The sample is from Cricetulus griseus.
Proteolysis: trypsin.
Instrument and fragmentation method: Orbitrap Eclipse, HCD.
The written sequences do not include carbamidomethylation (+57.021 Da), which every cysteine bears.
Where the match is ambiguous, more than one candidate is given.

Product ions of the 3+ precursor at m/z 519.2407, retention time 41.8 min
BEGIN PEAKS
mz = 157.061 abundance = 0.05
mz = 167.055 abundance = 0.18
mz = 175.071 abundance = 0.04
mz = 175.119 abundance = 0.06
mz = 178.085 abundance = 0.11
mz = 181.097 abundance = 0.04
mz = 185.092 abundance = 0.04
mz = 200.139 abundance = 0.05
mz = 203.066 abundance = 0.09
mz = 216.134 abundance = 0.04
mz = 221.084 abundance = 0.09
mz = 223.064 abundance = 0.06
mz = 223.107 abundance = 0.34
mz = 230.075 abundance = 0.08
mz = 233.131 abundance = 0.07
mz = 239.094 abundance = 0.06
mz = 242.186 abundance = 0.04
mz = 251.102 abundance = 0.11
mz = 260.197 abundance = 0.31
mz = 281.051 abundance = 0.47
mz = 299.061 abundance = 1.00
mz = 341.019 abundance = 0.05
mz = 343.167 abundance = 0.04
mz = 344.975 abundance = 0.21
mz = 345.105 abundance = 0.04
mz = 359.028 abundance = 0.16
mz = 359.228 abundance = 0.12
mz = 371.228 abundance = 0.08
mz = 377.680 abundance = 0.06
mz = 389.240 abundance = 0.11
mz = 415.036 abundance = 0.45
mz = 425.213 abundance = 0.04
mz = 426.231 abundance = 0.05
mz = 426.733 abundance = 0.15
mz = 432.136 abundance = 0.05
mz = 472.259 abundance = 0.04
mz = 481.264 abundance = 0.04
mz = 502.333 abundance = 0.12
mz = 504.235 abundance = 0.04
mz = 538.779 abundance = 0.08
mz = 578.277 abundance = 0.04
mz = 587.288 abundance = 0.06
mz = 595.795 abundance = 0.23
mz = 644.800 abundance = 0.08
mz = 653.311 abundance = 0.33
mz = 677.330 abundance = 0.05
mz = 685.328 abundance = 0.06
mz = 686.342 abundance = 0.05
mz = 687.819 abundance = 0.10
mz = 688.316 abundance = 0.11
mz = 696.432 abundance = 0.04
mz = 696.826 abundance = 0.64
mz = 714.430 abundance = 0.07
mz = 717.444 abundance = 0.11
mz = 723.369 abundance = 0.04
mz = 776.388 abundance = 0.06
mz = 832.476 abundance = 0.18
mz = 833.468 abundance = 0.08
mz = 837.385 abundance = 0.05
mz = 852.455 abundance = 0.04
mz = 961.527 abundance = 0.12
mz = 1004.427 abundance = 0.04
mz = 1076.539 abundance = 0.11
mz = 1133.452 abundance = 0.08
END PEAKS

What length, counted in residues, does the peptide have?
13 residues long.

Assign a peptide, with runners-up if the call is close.
YSDNDEDSKIELK
Probability: 0.99

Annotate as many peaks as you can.
  696.826 y12++
  223.107 a2
  653.311 y11++
  260.197 y2
  595.795 y10++
  832.476 y7
  359.228 y6++
  961.527 y8
  688.316 y12-NH3++
  717.444 y6
  1076.539 y9
  251.102 b2
  389.240 y3
  687.819 y12-H2O++
  203.066 internal SD
  371.228 y3-H2O
  538.779 y9++
  644.800 y11-NH3++
  230.075 internal DN
  587.288 y10-NH3++
  432.136 internal SDND
  175.071 internal SD-CO
  242.186 y2-H2O
  345.105 internal DND
  472.259 y8-H2O++
  216.134 internal SK
  481.264 y8++